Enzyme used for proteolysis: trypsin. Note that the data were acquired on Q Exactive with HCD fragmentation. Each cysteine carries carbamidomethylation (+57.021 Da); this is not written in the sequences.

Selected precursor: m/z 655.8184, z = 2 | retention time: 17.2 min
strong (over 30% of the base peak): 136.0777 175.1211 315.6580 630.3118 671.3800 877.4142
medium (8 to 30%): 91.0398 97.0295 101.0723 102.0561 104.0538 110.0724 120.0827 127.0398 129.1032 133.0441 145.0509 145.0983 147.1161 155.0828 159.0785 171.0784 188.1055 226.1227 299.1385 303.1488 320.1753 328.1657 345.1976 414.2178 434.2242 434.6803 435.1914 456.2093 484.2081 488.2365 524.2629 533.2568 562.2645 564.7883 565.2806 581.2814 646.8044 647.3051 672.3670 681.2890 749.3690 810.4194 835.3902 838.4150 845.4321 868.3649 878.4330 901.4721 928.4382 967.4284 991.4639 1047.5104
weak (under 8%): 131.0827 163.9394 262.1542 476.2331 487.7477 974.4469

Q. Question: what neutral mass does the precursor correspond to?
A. 1309.622 Da, obtained as 2 × (m/z − 1.00728).

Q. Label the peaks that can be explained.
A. immonium Q 101.0723 | immonium M 104.0538 | immonium C(cam) 133.0441 | immonium Y 136.0777 | y1 175.1211 | b2-NH3 303.1488 | b2 320.1753 | b7-H2O(2+) 414.2178 | b3 434.2242 | y9-H2O(2+) 565.2806 | prec-H2O(2+) 646.8044 | prec-NH3(2+) 647.3051 | y5 681.2890 | b7 845.4321 | y7 877.4142 | y8 991.4639

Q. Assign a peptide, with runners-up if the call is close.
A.
#1 YRNPVSQCMR (confidence 0.99)

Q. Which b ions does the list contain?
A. b2, b3 and b7.

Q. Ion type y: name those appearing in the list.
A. y1, y5, y7 and y8.

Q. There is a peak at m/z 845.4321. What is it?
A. Assignment for m/z 845.4321: b7, i.e. the first 7 residues (YRNPVSQ), charge 1+.